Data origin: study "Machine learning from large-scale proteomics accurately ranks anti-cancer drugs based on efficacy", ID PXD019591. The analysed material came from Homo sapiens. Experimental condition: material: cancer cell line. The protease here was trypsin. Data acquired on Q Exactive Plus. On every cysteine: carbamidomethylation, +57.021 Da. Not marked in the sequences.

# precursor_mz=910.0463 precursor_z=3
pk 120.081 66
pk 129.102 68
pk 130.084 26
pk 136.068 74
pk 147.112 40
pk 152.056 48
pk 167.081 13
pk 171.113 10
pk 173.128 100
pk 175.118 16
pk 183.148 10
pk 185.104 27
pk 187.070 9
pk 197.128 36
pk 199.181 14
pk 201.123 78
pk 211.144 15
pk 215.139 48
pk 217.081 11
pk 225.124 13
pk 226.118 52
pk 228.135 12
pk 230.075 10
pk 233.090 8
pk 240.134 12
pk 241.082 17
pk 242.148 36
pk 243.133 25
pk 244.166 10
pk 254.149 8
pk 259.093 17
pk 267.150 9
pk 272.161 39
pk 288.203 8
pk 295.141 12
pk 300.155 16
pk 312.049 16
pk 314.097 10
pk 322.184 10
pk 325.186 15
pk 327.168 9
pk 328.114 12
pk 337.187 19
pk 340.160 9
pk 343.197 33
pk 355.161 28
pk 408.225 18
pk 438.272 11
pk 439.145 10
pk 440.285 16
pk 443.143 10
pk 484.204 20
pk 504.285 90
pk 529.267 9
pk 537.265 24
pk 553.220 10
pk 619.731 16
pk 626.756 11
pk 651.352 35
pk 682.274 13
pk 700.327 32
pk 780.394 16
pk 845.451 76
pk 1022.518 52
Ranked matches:
  KELS[Phospho]EES[Phospho]EDEELQLEEFPM[Oxidation]LK: 0.90
Intensity explained: 27%; Protein: DnaJ homolog subfamily C member 2 (DNAJC2, Q99543); Species: Homo sapiens; Residues whose order the peaks leave open: K1-Q13, L14-E15, P18-L20
Fragment ions:
| m/z | ion |
|---|---|
| 504.285 | y4+ |
| 129.102 | y1-H2O+ |
| 120.081 | imm F |
| 1022.518 | y8+ |
| 147.112 | y1+ |
| 651.352 | y5+ |
| 130.084 | y1-NH3+ |
| 780.394 | y6+ |
| 440.285 | y4-CH4SO+ |
| 619.731 | b10-H3PO4++ |
| 240.134 | b2-H2O+ |